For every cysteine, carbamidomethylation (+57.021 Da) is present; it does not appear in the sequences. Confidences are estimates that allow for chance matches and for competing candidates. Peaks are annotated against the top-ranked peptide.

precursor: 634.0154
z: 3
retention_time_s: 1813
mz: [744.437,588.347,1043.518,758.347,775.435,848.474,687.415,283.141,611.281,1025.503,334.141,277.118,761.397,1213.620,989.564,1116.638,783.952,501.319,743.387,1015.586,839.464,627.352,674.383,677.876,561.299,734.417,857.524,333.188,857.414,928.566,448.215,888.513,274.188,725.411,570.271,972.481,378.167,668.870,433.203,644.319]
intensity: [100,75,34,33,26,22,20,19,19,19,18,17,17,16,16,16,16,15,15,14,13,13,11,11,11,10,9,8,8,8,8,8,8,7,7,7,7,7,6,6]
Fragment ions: y2 +VR at 274.188; y4 +NL at 501.319; y5 +S at 588.347; y6 +V at 687.415; y7 +G at 744.437; y8 +L at 857.524; y9 +A at 928.566; y10 +S at 1015.586; y11 +T at 1116.638; y12²⁺ +H at 627.352; y13²⁺ +T at 677.876; y14²⁺ +L at 734.417; y15²⁺ +V at 783.952; y16²⁺ +E at 848.474; b3 +GFE at 334.141; b9 at 972.481; b10 +A at 1043.518; b12 +LG at 1213.620; y13-H2O²⁺ at 668.870; y14-H2O²⁺ at 725.411; y15-NH3²⁺ at 775.435; y16-H2O²⁺ at 839.464; b10-H2O at 1025.503; int FE at 277.118
Peptide call: GFEVLTHTSALGVSNLVR (99%)
Modified residues: none; Molecular formula: C84H138N24O26; Calculated monoisotopic mass: 1899.0214 Da; Explained intensity: 71%; Cleavages seen: 14 of 17; Species: Myxococcus xanthus; Specificity: one end was not made by the enzyme

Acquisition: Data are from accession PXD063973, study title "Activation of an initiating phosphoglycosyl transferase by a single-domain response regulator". Sampled organism(s): Myxococcus xanthus DK 1622. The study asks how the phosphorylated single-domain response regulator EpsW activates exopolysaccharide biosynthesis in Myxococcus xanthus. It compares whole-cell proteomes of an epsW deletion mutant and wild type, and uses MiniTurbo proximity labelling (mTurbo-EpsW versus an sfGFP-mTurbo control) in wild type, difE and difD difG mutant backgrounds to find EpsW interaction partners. Protease used: trypsin. Spectra were recorded on Orbitrap Exploris 480 using HCD fragmentation.